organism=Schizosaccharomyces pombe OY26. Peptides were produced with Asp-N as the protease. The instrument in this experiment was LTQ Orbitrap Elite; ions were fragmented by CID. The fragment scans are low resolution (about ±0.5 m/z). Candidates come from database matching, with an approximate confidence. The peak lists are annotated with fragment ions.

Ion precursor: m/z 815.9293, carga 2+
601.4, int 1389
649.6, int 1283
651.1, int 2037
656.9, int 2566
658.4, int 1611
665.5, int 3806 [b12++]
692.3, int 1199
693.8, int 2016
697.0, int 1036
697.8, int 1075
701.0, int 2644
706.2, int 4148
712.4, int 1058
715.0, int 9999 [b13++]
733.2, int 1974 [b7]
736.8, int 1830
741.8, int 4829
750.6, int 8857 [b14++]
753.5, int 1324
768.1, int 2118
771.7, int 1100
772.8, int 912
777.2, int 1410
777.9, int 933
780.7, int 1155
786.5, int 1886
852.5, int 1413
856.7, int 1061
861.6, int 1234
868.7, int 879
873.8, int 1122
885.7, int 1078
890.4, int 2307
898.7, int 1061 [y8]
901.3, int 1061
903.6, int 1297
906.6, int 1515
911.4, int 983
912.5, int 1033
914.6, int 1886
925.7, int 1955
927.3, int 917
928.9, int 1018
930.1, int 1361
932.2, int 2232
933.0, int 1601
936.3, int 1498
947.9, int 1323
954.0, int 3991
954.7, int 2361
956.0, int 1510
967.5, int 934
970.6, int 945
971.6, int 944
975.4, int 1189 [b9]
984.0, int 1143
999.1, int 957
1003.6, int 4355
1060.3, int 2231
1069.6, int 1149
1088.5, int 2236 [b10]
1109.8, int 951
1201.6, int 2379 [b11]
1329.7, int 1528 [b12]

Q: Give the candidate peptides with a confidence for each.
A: DMLNGSDNKIIQVAL
Reliability: 98%